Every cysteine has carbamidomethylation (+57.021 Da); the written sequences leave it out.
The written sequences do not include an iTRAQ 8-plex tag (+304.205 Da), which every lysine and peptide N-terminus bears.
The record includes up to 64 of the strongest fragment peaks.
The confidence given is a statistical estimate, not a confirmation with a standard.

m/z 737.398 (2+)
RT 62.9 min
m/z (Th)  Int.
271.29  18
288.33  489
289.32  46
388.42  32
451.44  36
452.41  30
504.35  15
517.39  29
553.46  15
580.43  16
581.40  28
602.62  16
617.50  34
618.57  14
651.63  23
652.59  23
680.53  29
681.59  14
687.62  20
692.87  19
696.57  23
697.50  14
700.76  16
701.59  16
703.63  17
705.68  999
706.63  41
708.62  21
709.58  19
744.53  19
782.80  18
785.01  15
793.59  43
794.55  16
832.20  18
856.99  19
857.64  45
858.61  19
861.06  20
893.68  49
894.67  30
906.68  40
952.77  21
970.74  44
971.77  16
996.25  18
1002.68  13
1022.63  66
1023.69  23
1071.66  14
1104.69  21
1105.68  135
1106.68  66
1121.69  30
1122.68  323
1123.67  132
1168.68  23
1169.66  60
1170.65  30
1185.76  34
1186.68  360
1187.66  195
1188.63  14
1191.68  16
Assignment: M[+15.9949]EYILTDIR [high]
Calculated monoisotopic mass: 1472.7852 Da; Matched intensity: 38%; Protein match: Tubulin gamma complex component 3 (Tubgcp3, A0A8I6GLP6); Residues: 701-709; Precursor neutral mass: 1472.781 Da
Peak assignments:
288.33 → y2
452.41 → b1
581.40 → b2
617.50 → y5
618.57 → y5 M+1
857.64 → b4
858.61 → b4 M+1
893.68 → y7
894.67 → y7 M+1
952.77 → b5-18
970.74 → b5
971.77 → b5 M+1
1022.63 → y8
1023.69 → y8 M+1
1168.68 → b7-18
1169.66 → b7-17
1170.65 → b7-17 M+1
1186.68 → b7
1187.66 → b7 M+1

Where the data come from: The sample derives from Rattus rattus. The sample: material: INS-1E insulinoma cells; strain: INS-1E. Digestion was done with trypsin. Fragment spectra were generated by CID and measured on LTQ Orbitrap Velos. The fragment scans are low resolution (about ±0.5 m/z).